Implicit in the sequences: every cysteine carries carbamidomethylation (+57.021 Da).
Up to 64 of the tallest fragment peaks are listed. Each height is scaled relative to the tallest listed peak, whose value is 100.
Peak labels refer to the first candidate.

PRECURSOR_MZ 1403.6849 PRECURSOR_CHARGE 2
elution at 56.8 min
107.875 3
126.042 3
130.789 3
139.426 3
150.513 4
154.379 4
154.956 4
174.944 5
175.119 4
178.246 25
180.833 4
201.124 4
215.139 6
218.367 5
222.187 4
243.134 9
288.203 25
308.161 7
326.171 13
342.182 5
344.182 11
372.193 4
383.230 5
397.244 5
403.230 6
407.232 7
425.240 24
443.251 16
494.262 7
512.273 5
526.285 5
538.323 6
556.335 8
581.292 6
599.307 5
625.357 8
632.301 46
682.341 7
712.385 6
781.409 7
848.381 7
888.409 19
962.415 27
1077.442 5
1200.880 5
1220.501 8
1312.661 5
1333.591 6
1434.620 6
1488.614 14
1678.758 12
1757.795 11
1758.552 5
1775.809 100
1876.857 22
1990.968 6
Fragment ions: 1775.809 (y16) | 632.301 (y6) | 962.415 (y9) | 288.203 (y2) | 425.240 (b4-H2O) | 1876.857 (y17) | 888.409 (y16²⁺) | 443.251 (b4) | 326.171 (b3-H2O) | 1678.758 (y15) | 1757.795 (y16-H2O) | 344.182 (b3) | 243.134 (b2) | 556.335 (b5) | 1220.501 (y11) | 625.357 (b6-H2O) | 848.381 (y8) | 403.230 (y3) | 215.139 (a2) | 1333.591 (y12) | 712.385 (b7-H2O) | 538.323 (b5-H2O) | 1077.442 (y10) | 342.182 (internal-PPF) | 201.124 (internal-TV) | 175.119 (y1)
Likeliest peptide: ELTVLSSSLTPPFTIE[Methyl]DNTDGGDDLR
How sure: 0.90
PTMs: methylation on E16; Elemental formula: C120H192N30O47; Mass error: -0.1 ppm; Intensity explained: 70%; Bonds covered: 16 of 25; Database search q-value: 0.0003; Protein: Aspartate--tRNA ligase (aspS, A0A2D3NFK7); Protein's organism: Prevotella intermedia; Observed mass: 2805.355 Da; Residues the ladder does not order: E1-L2, S6-L9, P12-T14, T19-D20, G21-D23

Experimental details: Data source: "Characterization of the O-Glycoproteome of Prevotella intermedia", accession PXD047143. The sample derives from Prevotella intermedia ATCC 25611 = DSM 20706. The digesting enzyme was trypsin. Measured on Orbitrap Fusion Lumos (HCD).